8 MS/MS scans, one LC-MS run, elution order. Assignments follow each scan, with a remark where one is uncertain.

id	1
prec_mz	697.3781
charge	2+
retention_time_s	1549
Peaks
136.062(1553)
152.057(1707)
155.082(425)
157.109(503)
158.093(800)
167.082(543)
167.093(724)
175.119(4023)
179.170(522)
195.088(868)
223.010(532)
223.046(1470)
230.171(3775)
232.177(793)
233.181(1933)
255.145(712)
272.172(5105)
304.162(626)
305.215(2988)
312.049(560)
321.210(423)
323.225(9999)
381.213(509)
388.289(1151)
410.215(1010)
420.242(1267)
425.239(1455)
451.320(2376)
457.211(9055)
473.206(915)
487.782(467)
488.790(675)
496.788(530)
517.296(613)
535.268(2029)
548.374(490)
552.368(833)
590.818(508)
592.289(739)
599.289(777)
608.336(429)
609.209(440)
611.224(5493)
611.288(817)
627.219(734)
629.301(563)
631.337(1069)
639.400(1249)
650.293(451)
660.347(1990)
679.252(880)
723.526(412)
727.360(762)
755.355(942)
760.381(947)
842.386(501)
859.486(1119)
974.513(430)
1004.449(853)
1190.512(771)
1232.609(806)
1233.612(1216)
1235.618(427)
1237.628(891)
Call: (+304.21)-DDGYSTK(+304.21), fairly confident
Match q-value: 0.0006
Observed mass: 1392.742 Da
Peak annotations: [(451.320, "y1"), (552.368, "y2"), (639.400, "y3"), (859.486, "y5"), (974.513, "y6"), (420.242, "b1"), (535.268, "b2"), (592.289, "b3"), (755.355, "b4"), (842.386, "b5"), (727.360, "a4"), (305.215, "cleaved tag")]

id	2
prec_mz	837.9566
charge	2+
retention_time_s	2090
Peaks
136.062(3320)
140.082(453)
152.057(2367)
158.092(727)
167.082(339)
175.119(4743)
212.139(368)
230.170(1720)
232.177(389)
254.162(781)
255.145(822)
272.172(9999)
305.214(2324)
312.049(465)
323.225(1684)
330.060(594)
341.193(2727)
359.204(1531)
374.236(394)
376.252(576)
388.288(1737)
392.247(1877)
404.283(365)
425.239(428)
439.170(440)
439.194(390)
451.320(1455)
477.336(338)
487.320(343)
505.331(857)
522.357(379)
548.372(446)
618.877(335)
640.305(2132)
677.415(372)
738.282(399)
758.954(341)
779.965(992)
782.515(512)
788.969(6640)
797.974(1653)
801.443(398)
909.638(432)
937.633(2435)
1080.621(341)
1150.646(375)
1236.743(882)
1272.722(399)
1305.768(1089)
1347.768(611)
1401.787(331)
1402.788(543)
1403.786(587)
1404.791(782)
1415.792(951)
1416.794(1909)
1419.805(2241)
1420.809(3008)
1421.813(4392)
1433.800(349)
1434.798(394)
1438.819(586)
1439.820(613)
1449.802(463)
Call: (+304.21)-SIK(+304.21)PSDS(+79.97)PR, fairly confident; else (+304.21)-SLK(+304.21)PSDS(+79.97)PR, doubtful
The sequence fits with Ile and with Leu.
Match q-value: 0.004
Observed mass: 1673.899 Da
Peak annotations (first sequence): [(175.119, "y1"), (272.172, "y2"), (439.170, "y3"), (738.282, "y6"), (392.247, "b1"), (505.331, "b2"), (937.633, "b3"), (1236.743, "b6"), (618.877, "b6^2"), (158.092, "y1-NH3"), (254.162, "y2-H2O"), (255.145, "y2-NH3"), (341.193, "y3-H3PO4"), (640.305, "y6-H3PO4"), (487.320, "b2-H2O"), (1305.768, "b7-H3PO4"), (477.336, "a2"), (909.638, "a3"), (788.969, "parent-H3PO4^2"), (305.214, "cleaved tag")]

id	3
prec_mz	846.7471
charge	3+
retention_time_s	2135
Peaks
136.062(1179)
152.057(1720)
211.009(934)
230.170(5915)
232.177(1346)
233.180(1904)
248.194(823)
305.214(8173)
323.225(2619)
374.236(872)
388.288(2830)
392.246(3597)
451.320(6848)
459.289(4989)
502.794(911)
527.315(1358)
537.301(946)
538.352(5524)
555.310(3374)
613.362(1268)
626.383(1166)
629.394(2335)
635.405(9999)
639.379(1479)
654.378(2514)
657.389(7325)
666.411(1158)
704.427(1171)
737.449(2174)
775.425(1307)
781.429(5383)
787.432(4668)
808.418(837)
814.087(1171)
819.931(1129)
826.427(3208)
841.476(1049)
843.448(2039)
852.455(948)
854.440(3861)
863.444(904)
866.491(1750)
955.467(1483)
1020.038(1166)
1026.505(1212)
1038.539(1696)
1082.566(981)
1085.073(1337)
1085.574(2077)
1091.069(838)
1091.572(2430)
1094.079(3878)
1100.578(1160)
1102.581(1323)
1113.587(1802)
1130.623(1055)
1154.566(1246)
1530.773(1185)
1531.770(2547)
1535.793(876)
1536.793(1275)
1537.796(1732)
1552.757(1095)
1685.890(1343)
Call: (+304.21)-PGPTPSGTNVGS(+79.97)SGRS(+79.97)PSK(+304.21), leaning; else (+304.21)-PGPTPSGTNVGSS(+79.97)GRS(+79.97)PSK(+304.21), doubtful
Too few site-determining ions to place the modification firmly.
Organism: Mus musculus
Observed mass: 2537.219 Da
Peak annotations (first sequence): [(451.320, "y1"), (538.352, "y2"), (635.405, "y3"), (459.289, "b2"), (657.389, "b4"), (841.476, "b6"), (1113.587, "b9"), (704.427, "y4-H3PO4"), (502.794, "y7-H3PO4^2"), (639.379, "b4-H2O"), (819.931, "b15-H3PO4^2"), (629.394, "a4"), (814.087, "parent-H3PO4^3"), (305.214, "cleaved tag")]

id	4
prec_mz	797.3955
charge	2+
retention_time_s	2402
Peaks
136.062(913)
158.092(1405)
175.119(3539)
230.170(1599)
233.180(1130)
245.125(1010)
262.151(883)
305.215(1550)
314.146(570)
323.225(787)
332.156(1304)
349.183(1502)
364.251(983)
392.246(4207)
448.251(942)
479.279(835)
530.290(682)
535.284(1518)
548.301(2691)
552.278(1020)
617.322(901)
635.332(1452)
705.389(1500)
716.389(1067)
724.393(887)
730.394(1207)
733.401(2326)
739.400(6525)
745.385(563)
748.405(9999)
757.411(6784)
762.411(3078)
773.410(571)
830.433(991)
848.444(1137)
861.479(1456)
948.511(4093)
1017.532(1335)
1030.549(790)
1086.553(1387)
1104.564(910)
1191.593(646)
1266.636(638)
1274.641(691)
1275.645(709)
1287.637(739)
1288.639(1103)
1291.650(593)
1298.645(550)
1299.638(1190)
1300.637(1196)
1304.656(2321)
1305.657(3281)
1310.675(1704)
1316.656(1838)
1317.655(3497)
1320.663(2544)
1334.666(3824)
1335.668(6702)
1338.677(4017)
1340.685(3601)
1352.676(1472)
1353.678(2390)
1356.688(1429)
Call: (+304.21)-SSS(+79.97)SVGGLSVSSR, fairly confident
Organism: Mus musculus
Observed mass: 1592.776 Da
Peak annotations: [(175.119, "y1"), (262.151, "y2"), (349.183, "y3"), (448.251, "y4"), (535.284, "y5"), (705.389, "y7"), (762.411, "y8"), (861.479, "y9"), (948.511, "y10"), (392.246, "b1"), (479.279, "b2"), (158.092, "y1-NH3"), (245.125, "y2-NH3"), (332.156, "y3-NH3"), (745.385, "y8-NH3"), (1017.532, "y11-H3PO4"), (1104.564, "y12-H3PO4"), (548.301, "b3-H3PO4"), (635.332, "b4-H3PO4"), (848.444, "b7-H3PO4"), (364.251, "a1"), (748.405, "parent-H3PO4^2"), (305.215, "cleaved tag")]

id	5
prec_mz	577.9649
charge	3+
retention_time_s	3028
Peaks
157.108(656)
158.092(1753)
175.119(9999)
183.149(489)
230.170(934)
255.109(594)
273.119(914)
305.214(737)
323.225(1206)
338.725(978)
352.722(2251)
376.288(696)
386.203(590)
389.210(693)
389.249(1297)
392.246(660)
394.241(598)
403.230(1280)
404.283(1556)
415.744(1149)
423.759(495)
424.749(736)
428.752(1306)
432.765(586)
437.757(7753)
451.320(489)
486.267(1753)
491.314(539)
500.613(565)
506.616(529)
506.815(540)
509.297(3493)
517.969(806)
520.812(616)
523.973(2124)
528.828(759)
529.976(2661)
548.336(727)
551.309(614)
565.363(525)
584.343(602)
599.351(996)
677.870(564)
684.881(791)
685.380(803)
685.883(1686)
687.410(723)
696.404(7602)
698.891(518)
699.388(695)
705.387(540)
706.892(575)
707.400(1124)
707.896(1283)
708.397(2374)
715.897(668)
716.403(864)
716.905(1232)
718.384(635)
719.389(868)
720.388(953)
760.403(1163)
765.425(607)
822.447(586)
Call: (+304.21)-VSGRTS(+79.97)PLM(+15.99)LDR, tentative; else (+304.21)-VSGRT(+79.97)SPLM(+15.99)LDR, doubtful
Too few site-determining ions to place the modification firmly.
Organism: Mus musculus
Observed mass: 1730.873 Da
Peak annotations (first sequence): [(175.119, "y1"), (403.230, "y3"), (760.403, "y6"), (404.283, "b1"), (491.314, "b2"), (548.336, "b3"), (352.722, "b4^2"), (157.108, "y1-H2O"), (158.092, "y1-NH3"), (273.119, "y2-NH3"), (386.203, "y3-NH3"), (486.267, "y4-CH4SO"), (599.351, "y5-CH4SO"), (696.404, "y6-CH4SO"), (687.410, "b4-NH3"), (394.241, "b5-H2O^2"), (437.757, "b6-H3PO4^2"), (376.288, "a1"), (305.214, "cleaved tag")]

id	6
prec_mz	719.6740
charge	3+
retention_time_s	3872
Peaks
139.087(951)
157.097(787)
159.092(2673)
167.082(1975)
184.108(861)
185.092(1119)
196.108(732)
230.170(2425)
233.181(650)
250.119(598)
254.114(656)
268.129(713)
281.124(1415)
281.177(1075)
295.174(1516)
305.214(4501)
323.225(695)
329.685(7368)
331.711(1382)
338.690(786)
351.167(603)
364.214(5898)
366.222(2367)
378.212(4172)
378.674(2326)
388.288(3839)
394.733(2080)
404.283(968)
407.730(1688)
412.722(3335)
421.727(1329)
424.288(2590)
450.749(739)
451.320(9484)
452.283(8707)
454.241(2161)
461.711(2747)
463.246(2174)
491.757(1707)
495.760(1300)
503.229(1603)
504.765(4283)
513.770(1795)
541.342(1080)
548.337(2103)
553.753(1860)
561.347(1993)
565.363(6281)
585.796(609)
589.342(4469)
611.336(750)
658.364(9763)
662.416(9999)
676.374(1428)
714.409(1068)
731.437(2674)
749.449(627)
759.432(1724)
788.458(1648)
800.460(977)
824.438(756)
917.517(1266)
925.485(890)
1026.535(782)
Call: (+304.21)-FHS(+79.97)PSTTWS(+79.97)PNK(+304.21), fairly confident
Organism: Mus musculus
Observed mass: 2156.000 Da
Peak annotations: [(451.320, "y1"), (565.363, "y2"), (662.416, "y3"), (331.711, "y3^2"), (452.283, "b1"), (589.342, "b2"), (295.174, "b2^2"), (378.674, "b3^2"), (548.337, "y2-NH3"), (731.437, "y4-H3PO4"), (366.222, "y4-H3PO4^2"), (917.517, "y5-H3PO4"), (658.364, "b3-H3PO4"), (329.685, "b3-H3PO4^2"), (378.212, "b4-H3PO4^2"), (421.727, "b5-H3PO4^2"), (461.711, "b5-H2O^2"), (424.288, "a1"), (561.347, "a2"), (157.097, "internal-PS-CO"), (167.082, "internal-PS-H2O"), (185.092, "internal-PS"), (159.092, "imm W"), (305.214, "cleaved tag")]

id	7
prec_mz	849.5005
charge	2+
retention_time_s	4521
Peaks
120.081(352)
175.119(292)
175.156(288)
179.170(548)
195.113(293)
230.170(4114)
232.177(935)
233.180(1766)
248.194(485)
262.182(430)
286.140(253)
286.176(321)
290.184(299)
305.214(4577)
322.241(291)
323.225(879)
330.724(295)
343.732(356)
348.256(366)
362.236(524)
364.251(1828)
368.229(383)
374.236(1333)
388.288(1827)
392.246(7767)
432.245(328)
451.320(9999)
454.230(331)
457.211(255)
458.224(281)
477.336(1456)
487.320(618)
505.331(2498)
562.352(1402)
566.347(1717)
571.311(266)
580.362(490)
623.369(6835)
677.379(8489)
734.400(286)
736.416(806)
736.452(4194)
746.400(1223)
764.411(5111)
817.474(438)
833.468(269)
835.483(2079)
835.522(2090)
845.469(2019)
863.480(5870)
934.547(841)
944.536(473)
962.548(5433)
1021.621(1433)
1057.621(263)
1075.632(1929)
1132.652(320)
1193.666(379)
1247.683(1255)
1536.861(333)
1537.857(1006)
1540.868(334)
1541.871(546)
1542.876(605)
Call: (+304.21)-SIGDSVVIGDK(+304.21), confident
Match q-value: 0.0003
Organism: Mus musculus
Observed mass: 1696.986 Da
Peak annotations: [(451.320, "y1"), (566.347, "y2"), (623.369, "y3"), (736.452, "y4"), (835.522, "y5"), (1021.621, "y7"), (1193.666, "y9"), (392.246, "b1"), (505.331, "b2"), (562.352, "b3"), (677.379, "b4"), (764.411, "b5"), (863.480, "b6"), (962.548, "b7"), (1075.632, "b8"), (1132.652, "b9"), (1247.683, "b10"), (487.320, "b2-H2O"), (746.400, "b5-H2O"), (845.469, "b6-H2O"), (944.536, "b7-H2O"), (1057.621, "b8-H2O"), (364.251, "a1"), (477.336, "a2"), (736.416, "a5"), (835.483, "a6"), (934.547, "a7"), (286.140, "internal-IGD"), (286.176, "internal-SVV"), (305.214, "cleaved tag")]

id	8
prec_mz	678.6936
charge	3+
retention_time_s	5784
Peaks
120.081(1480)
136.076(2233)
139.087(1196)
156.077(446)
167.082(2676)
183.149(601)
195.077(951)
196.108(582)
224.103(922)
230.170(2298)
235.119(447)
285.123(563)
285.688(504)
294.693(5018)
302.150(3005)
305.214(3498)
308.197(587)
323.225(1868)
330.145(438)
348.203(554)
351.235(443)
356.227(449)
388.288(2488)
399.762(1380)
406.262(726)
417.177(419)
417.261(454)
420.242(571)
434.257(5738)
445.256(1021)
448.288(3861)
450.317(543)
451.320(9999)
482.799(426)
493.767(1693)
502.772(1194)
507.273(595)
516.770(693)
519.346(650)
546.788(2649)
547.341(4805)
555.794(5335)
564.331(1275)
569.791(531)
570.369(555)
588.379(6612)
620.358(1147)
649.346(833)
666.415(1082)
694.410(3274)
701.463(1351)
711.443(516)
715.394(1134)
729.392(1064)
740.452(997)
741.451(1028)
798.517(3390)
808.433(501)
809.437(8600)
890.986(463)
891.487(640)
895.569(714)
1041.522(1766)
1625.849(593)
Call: (+304.21)-ELFDYS(+79.97)PPLHK(+304.21), confident
Organism: Mus musculus
Observed mass: 2033.059 Da
Peak annotations: [(451.320, "y1"), (588.379, "y2"), (294.693, "y2^2"), (701.463, "y3"), (351.235, "y3^2"), (798.517, "y4"), (399.762, "y4^2"), (895.569, "y5"), (448.288, "y5^2"), (434.257, "b1"), (547.341, "b2"), (694.410, "b3"), (809.437, "b4"), (570.369, "y2-H2O"), (482.799, "y6-H3PO4^2"), (564.331, "y7-H3PO4^2"), (1041.522, "b6-H3PO4"), (406.262, "a1"), (519.346, "a2"), (666.415, "a3"), (308.197, "internal-PPL"), (348.203, "internal-PLH"), (445.256, "internal-PPLH"), (120.081, "imm F"), (136.076, "imm Y"), (305.214, "cleaved tag")]

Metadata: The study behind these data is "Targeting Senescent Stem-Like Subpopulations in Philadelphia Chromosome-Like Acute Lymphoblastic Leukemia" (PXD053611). Origin (species): Mus musculus. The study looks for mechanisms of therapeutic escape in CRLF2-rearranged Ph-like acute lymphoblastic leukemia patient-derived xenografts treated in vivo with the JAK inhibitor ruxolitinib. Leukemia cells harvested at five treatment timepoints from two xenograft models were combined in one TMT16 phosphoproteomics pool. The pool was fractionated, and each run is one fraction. Conditions of this sample: run type: fraction series; material: leukemia cells from xenograft; health: CRLF2-rearranged Ph-like B-cell acute lymphoblastic leukemia; treatment: ruxolitinib in vivo; extract: TiO2 phosphopeptide enrichment; mixed channels: ruxolitinib 0, 3, 7, 28, 56 days in two xenograft models; fraction: 20. Protease: trypsin. Setup: Q Exactive HF, HCD.